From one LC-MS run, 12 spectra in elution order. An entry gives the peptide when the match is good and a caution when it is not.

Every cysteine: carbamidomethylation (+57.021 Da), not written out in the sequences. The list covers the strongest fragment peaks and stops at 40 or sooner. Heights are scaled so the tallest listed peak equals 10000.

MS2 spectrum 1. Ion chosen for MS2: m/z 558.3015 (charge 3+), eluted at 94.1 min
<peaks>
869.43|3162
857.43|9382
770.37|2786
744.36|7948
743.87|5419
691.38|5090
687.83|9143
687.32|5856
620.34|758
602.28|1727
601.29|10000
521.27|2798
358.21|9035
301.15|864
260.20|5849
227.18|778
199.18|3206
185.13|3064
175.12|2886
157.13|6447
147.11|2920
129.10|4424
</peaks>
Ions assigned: 129.10: y1-H2O, 147.11: y1, 358.21: y3, 521.27: y4, 620.34: y5, 691.38: y6, 770.37: b7, 869.43: b8
First choice: TDKPQAEVIAVYPNK (very high)
Monoisotopic mass: 1671.8832 Da; Cleavages seen: 7 of 14; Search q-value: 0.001; Protein: Helicase HerA central domain-containing protein (PP_4448, Q88EL4)

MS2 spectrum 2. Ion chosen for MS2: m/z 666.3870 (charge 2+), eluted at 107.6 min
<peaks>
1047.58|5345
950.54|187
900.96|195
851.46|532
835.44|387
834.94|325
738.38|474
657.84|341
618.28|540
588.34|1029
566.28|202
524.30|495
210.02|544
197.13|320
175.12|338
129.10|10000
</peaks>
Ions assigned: 129.10: a2, 175.12: y1, 197.13: internal-PV, 524.30: y9++, 588.34: y10++, 738.38: y6, 851.46: y7, 950.54: y8, 1047.58: y9
First choice: GVKPVLYEGLTR (very high)
Monoisotopic mass: 1330.7609 Da; Cleavages seen: 6 of 11; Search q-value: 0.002; Protein: Branched-chain amino acid ABC transporter, periplasmic amino acid-binding protein (BraC-like) (PP_4867, Q88DF8)

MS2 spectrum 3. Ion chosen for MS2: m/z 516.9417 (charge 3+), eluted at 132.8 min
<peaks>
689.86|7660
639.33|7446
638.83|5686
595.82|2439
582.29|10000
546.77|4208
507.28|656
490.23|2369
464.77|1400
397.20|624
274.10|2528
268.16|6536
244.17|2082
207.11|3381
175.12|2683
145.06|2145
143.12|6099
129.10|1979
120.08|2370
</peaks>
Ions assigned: 120.08: immonium F, 143.12: a2, 175.12: y1, 244.17: a3, 464.77: y8++, 595.82: y10++, 639.33: y11++, 689.86: y12++
First choice: GLTSFDQDRGLLAR (high)
Monoisotopic mass: 1547.8056 Da; Cleavages seen: 5 of 13; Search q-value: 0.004; Protein: Outer membrane protein assembly factor BamD (bamD, Q88Q73)

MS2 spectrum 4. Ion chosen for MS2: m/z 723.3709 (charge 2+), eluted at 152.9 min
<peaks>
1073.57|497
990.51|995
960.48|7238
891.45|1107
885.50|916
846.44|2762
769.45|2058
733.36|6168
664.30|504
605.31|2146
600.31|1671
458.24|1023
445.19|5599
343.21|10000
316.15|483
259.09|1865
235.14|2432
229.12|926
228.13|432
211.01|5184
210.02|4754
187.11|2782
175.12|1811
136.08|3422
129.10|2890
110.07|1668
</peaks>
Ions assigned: 129.10: a2, 175.12: y1, 228.13: internal-LN, 343.21: y3, 458.24: y4, 600.31: b6, 605.31: y5, 733.36: y6, 846.44: y7, 960.48: y8, 1073.57: y9
First choice: VGDTLNLQFDPAR (very high)
Monoisotopic mass: 1444.7310 Da; Cleavages seen: 8 of 12; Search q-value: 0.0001; Protein: Mannose/glucose ABC transporter-ATP binding subunit (gtsD, Q88P35)

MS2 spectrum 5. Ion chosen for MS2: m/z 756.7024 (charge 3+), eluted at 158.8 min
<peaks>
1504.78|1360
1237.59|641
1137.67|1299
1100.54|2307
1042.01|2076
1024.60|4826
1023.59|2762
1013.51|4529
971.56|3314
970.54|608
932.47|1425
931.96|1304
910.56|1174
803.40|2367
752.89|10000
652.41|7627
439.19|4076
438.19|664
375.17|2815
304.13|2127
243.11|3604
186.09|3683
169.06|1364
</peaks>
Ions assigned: 169.06: b2-NH3, 186.09: b2, 243.11: b3, 752.89: y13++, 803.40: y14++, 931.96: y16++, 1013.51: y8, 1042.01: y18++, 1100.54: y9, 1237.59: y10
First choice: GQGYAWTPGIHSPEQIQGWR (high)
Monoisotopic mass: 2267.0872 Da; Cleavages seen: 8 of 19; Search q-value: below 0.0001; Protein: NADH-dependent flavin oxidoreductase, Oye family (PP_2486, Q88K07)

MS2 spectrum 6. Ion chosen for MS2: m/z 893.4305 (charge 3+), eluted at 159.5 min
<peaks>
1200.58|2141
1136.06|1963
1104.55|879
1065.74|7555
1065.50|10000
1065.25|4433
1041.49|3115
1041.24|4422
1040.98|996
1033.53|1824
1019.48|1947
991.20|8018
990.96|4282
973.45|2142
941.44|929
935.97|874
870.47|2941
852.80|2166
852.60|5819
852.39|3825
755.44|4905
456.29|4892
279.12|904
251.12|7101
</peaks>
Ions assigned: 251.12: a2, 279.12: b2, 456.29: y4, 755.44: y7, 870.47: y8, 935.97: y17++, 1033.53: y9, 1104.55: y10, 1136.06: y21++, 1200.58: y22++
First choice: MFESAEIGHSIDKEAYDAEVPALR (high)
Monoisotopic mass: 2677.2694 Da; Cleavages seen: 8 of 23; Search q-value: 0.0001; Protein: Polyphosphate kinase-2-related domain-containing protein (PP_1752, Q88M23)

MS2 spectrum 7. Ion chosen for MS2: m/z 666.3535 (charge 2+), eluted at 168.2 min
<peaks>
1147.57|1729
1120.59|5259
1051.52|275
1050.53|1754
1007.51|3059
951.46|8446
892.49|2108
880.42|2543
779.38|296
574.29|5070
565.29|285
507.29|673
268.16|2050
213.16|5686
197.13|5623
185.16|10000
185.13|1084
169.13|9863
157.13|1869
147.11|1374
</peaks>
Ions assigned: 147.11: y1, 157.13: a2, 185.13: b2, 268.16: internal-APV, 565.29: y10-H2O++, 574.29: y10++, 779.38: y6, 880.42: y7, 951.46: y8, 1050.53: y9, 1147.57: y10
First choice: IAPVATMTDWVK (very high)
Monoisotopic mass: 1330.6955 Da; Cleavages seen: 6 of 11; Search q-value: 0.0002; Protein: Recombination-associated protein RdgC (rdgC, Q88M72)
Likely also present: LVLDGNTINFVK [z=2] - 213.16: b2, 507.29: y4, 892.49: y8, 1007.51: y9, 1120.59: y10

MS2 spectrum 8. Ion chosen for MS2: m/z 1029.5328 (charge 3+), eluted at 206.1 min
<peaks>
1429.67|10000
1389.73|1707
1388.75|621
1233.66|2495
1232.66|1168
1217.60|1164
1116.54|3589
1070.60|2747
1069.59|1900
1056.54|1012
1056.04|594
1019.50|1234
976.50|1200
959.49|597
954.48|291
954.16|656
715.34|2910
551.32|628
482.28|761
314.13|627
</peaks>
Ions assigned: 314.13: internal-PDT, 482.28: y4, 715.34: y13++, 959.49: b10-NH3, 976.50: b10, 1019.50: y9, 1056.04: y20++, 1056.54: b11-NH3, 1116.54: y10, 1217.60: y11, 1429.67: y13
First choice: LSGASLGNLYPLTGVTLPDTPAYSTDGHLR (low)

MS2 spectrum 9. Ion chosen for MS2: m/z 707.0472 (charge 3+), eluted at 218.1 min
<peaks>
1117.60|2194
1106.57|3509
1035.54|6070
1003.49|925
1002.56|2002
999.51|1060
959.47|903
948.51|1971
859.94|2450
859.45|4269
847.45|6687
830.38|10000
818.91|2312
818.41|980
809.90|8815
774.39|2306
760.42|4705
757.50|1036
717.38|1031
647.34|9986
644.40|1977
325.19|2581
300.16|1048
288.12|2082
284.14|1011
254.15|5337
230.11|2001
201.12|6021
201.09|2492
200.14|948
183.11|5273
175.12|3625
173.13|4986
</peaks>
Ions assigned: 175.12: y1, 230.11: b3, 325.19: b4-H2O, 647.34: y5, 760.42: y6, 847.45: y7, 948.51: y8, 1035.54: y9, 1106.57: y10
First choice: AASLLALSQSAASTSITELER (high)
Monoisotopic mass: 2118.1168 Da; Cleavages seen: 8 of 20; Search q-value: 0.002; Protein: Transcriptional regulator, LysR family (PP_1637, Q88MD6)

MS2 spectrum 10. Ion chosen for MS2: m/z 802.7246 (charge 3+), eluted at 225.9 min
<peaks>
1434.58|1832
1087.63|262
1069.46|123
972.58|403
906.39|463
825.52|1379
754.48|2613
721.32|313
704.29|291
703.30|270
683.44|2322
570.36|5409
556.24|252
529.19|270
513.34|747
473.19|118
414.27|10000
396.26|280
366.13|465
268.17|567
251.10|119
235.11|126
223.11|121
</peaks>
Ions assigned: 223.11: internal-YS-CO, 251.10: internal-YS, 268.17: internal-PGL, 366.13: internal-SYD, 396.26: y4-H2O, 414.27: y4, 473.19: b5, 513.34: y5, 529.19: internal-YSYD, 556.24: b6-H2O, 570.36: y6, 683.44: y7, 703.30: b7-H2O, 704.29: b7-NH3, 721.32: b7, 754.48: y8, 825.52: y9, 906.39: b9, 972.58: y10, 1069.46: b10, 1434.58: b13
First choice: AGENTTFGQYSYDFAALGVPGLK (very high)
Monoisotopic mass: 2405.1539 Da; Cleavages seen: 11 of 22; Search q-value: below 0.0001; Protein: Outer-membrane porin E (oprE, Q88R99)

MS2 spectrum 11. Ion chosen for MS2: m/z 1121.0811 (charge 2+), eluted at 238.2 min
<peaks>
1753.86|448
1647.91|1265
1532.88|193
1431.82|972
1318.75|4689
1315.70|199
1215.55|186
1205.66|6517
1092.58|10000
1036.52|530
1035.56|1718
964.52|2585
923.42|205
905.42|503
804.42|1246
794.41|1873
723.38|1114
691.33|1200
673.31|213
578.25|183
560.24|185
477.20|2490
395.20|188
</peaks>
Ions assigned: 395.20: y3, 477.20: internal-PTYD, 578.25: internal-PTYDT, 691.33: internal-PTYDTL, 723.38: y7, 794.41: y8, 905.42: b8-H2O, 923.42: b8, 964.52: y10, 1035.56: y11, 1036.52: b9, 1092.58: y12, 1205.66: y13, 1318.75: y14, 1431.82: y15, 1532.88: y16, 1647.91: y17
First choice: MTPTYDTLIIGAGIAGASLGYR (very high)
Monoisotopic mass: 2240.1511 Da; Cleavages seen: 11 of 21; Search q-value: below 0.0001; Protein: Catabolic D-arginine dehydrogenase, FAD-dependent (dauA, Q88KP4)

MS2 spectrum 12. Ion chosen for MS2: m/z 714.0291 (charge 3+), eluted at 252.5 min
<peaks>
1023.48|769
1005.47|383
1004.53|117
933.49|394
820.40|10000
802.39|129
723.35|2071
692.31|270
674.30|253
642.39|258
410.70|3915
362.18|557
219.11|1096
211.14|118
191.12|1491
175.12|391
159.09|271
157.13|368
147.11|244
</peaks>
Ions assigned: 147.11: y1, 191.12: a2, 211.14: internal-IP, 219.11: b2, 362.18: y6++, 410.70: y7++, 674.30: internal-PPFSNM, 723.35: y6, 802.39: y7-H2O, 820.40: y7, 933.49: y8, 1004.53: y9, 1005.47: b10-H2O, 1023.48: b10
First choice: AFEGIFETAGLAIPPFSNMK (high)
Monoisotopic mass: 2139.0711 Da; Cleavages seen: 7 of 19; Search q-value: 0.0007; Protein: Uncharacterized protein (PP_2292, Q88KJ8)

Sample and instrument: The sample comes from Pseudomonas putida KT2440. Experimental condition: strain: PaW85 (KT2440 isogenic); material: whole cells; genotype: wild type; medium: M9 glucose + casamino acids; time: mid-log phase. Proteolysis was carried out with trypsin. Data acquired on LTQ Orbitrap XL.